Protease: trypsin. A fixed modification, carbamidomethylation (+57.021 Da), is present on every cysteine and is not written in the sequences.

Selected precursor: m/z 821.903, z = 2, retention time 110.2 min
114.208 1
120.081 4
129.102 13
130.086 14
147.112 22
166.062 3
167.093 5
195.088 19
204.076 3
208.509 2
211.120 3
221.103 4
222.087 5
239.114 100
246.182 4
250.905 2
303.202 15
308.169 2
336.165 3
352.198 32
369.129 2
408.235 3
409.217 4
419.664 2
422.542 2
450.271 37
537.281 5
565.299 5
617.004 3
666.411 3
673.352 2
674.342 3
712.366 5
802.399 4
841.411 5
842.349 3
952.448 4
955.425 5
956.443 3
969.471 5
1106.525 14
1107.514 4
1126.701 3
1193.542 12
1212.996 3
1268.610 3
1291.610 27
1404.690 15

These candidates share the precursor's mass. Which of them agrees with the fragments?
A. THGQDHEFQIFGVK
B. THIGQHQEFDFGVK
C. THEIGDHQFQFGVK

Option B: THIGQHQEFDFGVK.

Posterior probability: 99%
Ion assignments: 147.11 y1; 246.18 y2; 303.20 y3; 450.27 y4; 565.30 y5; 712.37 y6; 841.41 y7; 969.47 y8; 1106.53 y9; 1291.61 y11; 1404.69 y12; 239.11 b2; 352.20 b3; 409.22 b4; 537.28 b5; 674.34 b6; 802.40 b7; 1193.54 b10; 129.10 y1-18; 130.09 y1-17; 952.45 y8-17; 221.10 b2-18; 211.12 a2; 120.08 imm F